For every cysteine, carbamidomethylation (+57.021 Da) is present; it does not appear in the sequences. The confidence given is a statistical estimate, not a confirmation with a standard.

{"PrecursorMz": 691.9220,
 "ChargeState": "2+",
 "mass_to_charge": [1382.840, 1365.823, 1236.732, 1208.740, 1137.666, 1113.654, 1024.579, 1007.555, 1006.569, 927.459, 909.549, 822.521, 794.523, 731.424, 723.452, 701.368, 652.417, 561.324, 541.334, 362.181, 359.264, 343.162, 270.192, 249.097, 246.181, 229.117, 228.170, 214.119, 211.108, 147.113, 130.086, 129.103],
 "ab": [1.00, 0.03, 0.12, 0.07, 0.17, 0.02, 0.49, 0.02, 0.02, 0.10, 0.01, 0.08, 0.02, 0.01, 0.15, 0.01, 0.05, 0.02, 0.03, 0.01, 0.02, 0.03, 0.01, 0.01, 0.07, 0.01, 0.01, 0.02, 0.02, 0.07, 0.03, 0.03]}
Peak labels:
1382.840: parent
1024.579: b_10
1137.666: b_11
723.452: b_7
1236.732: b_12
822.521: b_8
147.113: y_1
246.181: y_2
1208.740: a_12
652.417: b_6
129.103: y_1-H2O
130.086: y_1-NH3
1006.569: b_10-H2O
359.264: y_3
794.523: a_8
1007.555: b_10-NH3
1113.654: y_11
561.324: y_5
229.117: internal DI
270.192: b_2
731.424: y_7
228.170: y_2-H2O
909.549: b_9
ID: RIPVSVAVSDIVK
Assignment confidence: 99%
Mods: none; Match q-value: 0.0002; Source protein: Guanine nucleotide-binding protein subunit gamma-1 (LOC113497981, A0A7E5VZ81); Species: Trichoplusia ni; Order not fixed by the main ion series: R1-I2, P3-V6

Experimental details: Species listed for the study: Spodoptera frugiperda and Trichoplusia ni. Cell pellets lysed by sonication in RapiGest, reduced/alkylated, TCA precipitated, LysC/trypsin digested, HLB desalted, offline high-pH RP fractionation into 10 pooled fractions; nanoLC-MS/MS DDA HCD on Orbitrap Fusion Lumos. The sample: strain: High Five; material: cells; extract: tryptic peptides, high pH reversed-phase prefractionated; method: MaxQuant Andromeda peak list, HCD FTMS. Digested with trypsin. Fragments with a clear isotope pattern were recalculated as singly charged ions.